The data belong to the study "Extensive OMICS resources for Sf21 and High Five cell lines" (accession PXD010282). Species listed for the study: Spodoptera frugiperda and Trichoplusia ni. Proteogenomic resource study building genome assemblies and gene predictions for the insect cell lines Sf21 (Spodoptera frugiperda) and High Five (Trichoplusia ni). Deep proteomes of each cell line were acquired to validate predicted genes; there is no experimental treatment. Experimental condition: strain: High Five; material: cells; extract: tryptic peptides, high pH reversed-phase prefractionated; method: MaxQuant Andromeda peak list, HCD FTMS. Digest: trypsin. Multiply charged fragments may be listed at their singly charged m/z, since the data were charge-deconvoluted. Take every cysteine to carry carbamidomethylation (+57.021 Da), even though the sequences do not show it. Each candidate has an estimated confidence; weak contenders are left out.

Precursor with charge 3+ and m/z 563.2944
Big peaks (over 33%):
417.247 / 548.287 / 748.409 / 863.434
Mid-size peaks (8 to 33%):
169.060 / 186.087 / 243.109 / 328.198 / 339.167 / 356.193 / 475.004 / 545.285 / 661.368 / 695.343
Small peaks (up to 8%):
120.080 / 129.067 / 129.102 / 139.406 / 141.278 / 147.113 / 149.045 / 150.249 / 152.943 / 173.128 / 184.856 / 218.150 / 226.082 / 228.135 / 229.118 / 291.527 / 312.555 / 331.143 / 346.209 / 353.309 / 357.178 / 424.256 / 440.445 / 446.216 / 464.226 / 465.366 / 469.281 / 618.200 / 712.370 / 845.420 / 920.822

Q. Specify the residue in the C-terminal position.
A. The residue is lysine (K).

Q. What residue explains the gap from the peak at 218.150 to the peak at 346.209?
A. For a gap of 128.059, the match is glutamine (Q), with residue mass 128.059.

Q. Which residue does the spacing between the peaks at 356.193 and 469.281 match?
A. Subtraction gives 113.088, which matches the residue mass of leucine or isoleucine (L/I) (113.084).

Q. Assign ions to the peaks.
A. {"548.287": "y5", "863.434": "y8", "748.409": "y7", "417.247": "y4", "661.368": "y6", "243.109": "b3", "186.087": "b2", "328.198": "y3-18", "169.060": "b2-17", "356.193": "b4", "339.167": "b4-17", "695.343": "b7-17", "331.143": "internal MAQ", "346.209": "y3", "229.118": "internal LD", "218.150": "y2", "357.178": "internal IEN", "712.370": "b7", "226.082": "b3-17", "147.113": "y1", "845.420": "y8-18", "469.281": "b5", "228.135": "internal NL", "129.102": "y1-18"}

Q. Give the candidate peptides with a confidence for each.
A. GQGLIENLDSLMAQAK - 0.99

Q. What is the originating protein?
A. Signal recognition particle subunit SRP68 (LOC118264235, A0A2H1WXZ3, Spodoptera frugiperda), residues 241 to 256 (other genes whose proteins hold it: 1).